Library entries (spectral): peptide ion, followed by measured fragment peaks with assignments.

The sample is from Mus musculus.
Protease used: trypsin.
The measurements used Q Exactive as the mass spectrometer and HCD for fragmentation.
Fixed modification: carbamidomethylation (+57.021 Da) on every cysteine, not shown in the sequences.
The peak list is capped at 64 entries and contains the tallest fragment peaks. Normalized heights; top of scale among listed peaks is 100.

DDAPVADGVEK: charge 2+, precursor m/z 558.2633
84.045 17 E-H2O immonium
84.081 18 K-NH3 immonium
86.097 75
88.040 9 a1
91.781 7
101.071 20
102.055 10 E immonium
110.071 15
120.081 10
129.102 24 y1-H2O
130.086 14 y1-NH3
131.118 23
136.075 19
141.102 7
147.113 37 y1
155.081 26
157.134 10
169.097 9
169.133 30
171.113 10
173.129 9
175.119 18
185.056 21
197.129 26
201.123 11
203.066 31 a2
225.125 7
230.077 15
231.061 100 b2
238.120 8
242.149 19
248.161 15
256.128 17
258.145 9 y2-H2O
267.109 8
274.103 13 a3
276.154 7 y2
283.144 14
302.097 20 b3
339.166 20
343.161 10 int. VADG
357.177 11
383.192 9 int. DAPV
407.718 95 y8++
418.265 8
432.246 12 y4
438.235 9
503.295 10
532.275 18
542.592 7
547.270 10 y5
549.802 17
590.325 24
618.309 45 y6
633.318 7
661.362 52
708.351 8
717.377 29 y7
760.434 20
814.431 74 y8
861.481 16
874.463 19
875.449 8
1019.544 12
Assignment confidence: very strong